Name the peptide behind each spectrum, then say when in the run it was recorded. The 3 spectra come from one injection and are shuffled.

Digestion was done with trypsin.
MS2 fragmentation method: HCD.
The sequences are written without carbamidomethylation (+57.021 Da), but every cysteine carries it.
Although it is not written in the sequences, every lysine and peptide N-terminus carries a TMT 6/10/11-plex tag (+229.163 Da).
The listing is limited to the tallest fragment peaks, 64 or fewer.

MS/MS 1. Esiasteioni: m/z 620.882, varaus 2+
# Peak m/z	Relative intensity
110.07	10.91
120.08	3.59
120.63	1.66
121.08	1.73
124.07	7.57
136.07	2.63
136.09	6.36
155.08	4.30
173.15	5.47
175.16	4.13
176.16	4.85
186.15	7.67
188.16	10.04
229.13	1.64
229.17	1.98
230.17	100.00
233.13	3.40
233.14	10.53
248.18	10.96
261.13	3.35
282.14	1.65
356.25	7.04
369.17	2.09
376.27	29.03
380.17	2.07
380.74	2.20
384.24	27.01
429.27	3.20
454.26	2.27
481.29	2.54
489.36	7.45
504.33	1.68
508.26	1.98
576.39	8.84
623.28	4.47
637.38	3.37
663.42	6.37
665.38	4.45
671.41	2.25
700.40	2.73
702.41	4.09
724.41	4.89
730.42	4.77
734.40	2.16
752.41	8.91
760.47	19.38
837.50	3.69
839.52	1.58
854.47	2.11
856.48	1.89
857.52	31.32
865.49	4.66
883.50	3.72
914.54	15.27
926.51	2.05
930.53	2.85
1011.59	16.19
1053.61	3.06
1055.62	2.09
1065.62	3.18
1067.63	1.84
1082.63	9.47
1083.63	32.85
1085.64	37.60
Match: PGPPSSIK
Confidence: 99%
Peaks accounted for: 376.27 y1, 489.36 y2, 576.39 y3, 663.42 y4, 760.47 y5, 380.74 y5^2+, 857.52 y6, 429.27 y6^2+, 914.54 y7, 384.24 b2, 481.29 b3, 665.38 b5, 752.41 b6, 865.49 b7, 839.52 y6-18, 734.40 b6-18, 356.25 a2, 637.38 a5, 724.41 a6, 837.50 a7, 282.14 internal PPS, 369.17 internal PPSS, 230.17 intact tag
RT (min): 12.8

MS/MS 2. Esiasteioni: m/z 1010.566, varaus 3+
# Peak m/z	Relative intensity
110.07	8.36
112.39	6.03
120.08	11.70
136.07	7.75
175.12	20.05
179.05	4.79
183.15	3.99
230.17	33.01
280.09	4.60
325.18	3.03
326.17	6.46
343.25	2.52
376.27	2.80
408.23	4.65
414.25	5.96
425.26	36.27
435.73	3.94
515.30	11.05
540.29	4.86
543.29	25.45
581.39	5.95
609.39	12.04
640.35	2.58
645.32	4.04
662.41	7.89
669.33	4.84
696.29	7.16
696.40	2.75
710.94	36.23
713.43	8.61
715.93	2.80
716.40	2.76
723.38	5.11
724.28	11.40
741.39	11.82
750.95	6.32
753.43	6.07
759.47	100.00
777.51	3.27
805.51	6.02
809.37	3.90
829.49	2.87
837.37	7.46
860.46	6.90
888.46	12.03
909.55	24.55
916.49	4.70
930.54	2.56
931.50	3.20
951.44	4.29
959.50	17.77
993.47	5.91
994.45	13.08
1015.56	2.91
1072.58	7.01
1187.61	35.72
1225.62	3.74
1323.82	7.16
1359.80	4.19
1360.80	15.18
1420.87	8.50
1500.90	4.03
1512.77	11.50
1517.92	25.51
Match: PSEPTFALDPIDPPGKPVPLNITR
Confidence: 99%
Peaks accounted for: 175.12 y1, 713.43 y6, 909.55 y8, 1323.82 y10, 662.41 y10^2+, 1420.87 y11, 710.94 y11^2+, 1517.92 y12, 759.47 y12^2+, 414.25 b2, 543.29 b3, 640.35 b4, 741.39 b5, 888.46 b6, 959.50 b7, 1072.58 b8, 1187.61 b9, 1512.77 b12, 696.40 y6-17, 1500.90 y12-17, 750.95 y12-17^2+, 723.38 b5-18, 515.30 a3, 860.46 a6, 931.50 a7, 325.18 internal PLN, 326.17 internal LDP, 609.39 internal PPGK, 645.32 internal PTFALD, 805.51 internal PPGKPV, 120.08 imm(F), 230.17 intact tag
RT (min): 23.5

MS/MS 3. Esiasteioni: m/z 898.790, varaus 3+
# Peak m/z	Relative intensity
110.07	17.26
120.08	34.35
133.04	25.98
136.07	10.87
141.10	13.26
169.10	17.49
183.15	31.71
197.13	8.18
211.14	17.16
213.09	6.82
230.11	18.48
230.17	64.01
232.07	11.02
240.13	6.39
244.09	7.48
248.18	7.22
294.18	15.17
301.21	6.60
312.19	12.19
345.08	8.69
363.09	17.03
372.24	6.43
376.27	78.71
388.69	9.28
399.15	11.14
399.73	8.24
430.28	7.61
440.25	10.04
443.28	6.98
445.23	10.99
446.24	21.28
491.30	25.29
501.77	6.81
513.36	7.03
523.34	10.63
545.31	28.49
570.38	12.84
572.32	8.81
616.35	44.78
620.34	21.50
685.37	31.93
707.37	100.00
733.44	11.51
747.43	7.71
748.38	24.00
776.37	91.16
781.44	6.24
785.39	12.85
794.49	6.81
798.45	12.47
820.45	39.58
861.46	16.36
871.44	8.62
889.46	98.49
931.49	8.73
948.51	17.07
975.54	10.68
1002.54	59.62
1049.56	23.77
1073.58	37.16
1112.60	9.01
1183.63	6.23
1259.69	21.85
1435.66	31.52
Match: SEVACLLACSDPLTQISEDK
Confidence: 99%
Peaks accounted for: 376.27 y1, 491.30 y2, 620.34 y3, 707.37 y4, 820.45 y5, 948.51 y6, 1049.56 y7, 1259.69 y9, 446.24 b2, 545.31 b3, 616.35 b4, 776.37 b5, 889.46 b6, 1002.54 b7, 1073.58 b8, 1435.66 b11, 931.49 y6-17, 871.44 b6-18, 748.38 a5, 861.46 a6, 183.15 internal PL-28, 211.14 internal PL, 213.09 internal DP, 230.11 internal TQ, 232.07 internal AC, 294.18 internal PLT-18, 312.19 internal PLT, 345.08 internal CSD-18, 363.09 internal CSD, 440.25 internal PLTQ, 133.04 imm(C(cam)), 230.17 intact tag
RT (min): 27.1